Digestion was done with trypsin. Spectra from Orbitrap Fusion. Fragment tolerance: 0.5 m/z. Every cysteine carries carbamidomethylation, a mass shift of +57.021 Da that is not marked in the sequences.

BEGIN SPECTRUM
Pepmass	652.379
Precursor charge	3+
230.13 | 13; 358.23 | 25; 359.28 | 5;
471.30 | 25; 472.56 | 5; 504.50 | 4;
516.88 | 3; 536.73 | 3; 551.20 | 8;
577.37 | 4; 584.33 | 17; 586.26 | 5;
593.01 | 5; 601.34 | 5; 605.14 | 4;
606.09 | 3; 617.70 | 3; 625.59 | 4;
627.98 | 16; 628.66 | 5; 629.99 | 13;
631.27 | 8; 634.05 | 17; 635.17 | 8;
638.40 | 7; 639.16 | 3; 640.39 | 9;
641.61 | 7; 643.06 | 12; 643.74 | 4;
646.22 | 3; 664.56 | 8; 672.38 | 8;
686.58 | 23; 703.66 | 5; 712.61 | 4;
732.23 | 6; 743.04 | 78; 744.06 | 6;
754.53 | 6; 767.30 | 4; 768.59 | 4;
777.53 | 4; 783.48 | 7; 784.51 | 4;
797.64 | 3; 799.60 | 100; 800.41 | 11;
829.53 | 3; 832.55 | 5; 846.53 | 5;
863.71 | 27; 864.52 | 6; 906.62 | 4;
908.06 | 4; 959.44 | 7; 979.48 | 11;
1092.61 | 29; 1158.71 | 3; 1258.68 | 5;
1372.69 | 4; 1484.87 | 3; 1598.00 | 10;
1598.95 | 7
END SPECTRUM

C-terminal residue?
Asparagine, written N.

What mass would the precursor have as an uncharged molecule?
(m/z − 1.00728) × 3 = 1954.115 Da.

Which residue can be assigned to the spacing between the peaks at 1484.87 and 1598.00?
gap=113.13; residue=leucine or isoleucine (L/I); residue mass=113.08

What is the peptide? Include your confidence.
LLNEYNVILEGILLKPN (prob. 0.99)

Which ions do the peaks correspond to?
mz,ion
230.13,y2
358.23,y3
471.30,y4
584.33,y5
754.53,y7
605.14,y11++
846.53,b7
959.44,b8
536.73,b9++
601.34,b10++
1258.68,b11
629.99,b11++
686.58,b12++
1484.87,b13
743.04,b13++
1598.00,b14
799.60,b14++
863.71,b15++
1092.61,y10-NH3
359.28,y3 isotope
1598.95,b14 isotope

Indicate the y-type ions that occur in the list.
y2, y3, y4, y5, y7 and y11.

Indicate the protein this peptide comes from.
Fructose-bisphosphate aldolase (KP509_21G074600, A0A8T2SEK4), residues 256 to 272.